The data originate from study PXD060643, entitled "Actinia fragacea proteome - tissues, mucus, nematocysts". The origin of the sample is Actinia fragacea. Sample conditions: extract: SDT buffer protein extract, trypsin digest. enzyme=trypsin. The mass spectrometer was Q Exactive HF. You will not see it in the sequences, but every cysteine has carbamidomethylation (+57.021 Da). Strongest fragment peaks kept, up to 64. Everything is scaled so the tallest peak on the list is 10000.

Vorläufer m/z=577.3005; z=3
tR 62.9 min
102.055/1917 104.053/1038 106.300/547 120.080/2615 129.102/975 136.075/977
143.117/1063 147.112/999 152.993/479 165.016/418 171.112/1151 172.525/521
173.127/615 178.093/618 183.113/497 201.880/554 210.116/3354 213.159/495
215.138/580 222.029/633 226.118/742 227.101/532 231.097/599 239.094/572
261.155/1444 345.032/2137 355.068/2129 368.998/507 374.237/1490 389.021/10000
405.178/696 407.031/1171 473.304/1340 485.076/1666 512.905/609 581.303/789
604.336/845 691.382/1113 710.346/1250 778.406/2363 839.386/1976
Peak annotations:
ion	m/z
y1 +K	147.112
y2 +N	261.155
y3 +L	374.237
y4 +V	473.304
y6 +SM	691.382
y7 +S	778.406
b5	581.303
b6 +E	710.346
b7 +E	839.386
y1-18	129.102
int SSMV	405.178
imm. E	102.055
imm. M	104.053
imm. F	120.080
Possible sequences:
* KSFFAEEISSMVLNK (very high, 99%)
PTMs: none; Molecular formula: C78H124N18O24S; Monoisotopic mass: 1728.8757 Da; Precursor mass error: +2.3 ppm; Backbone bonds with an ion: 9 of 14; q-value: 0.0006; Source protein: Heat shock cognate 71 kDa protein (LOC116288647, A0A6P8HFH9); Precursor neutral mass: 1728.880 Da; Order taken from the database: K1-A5, S10-M11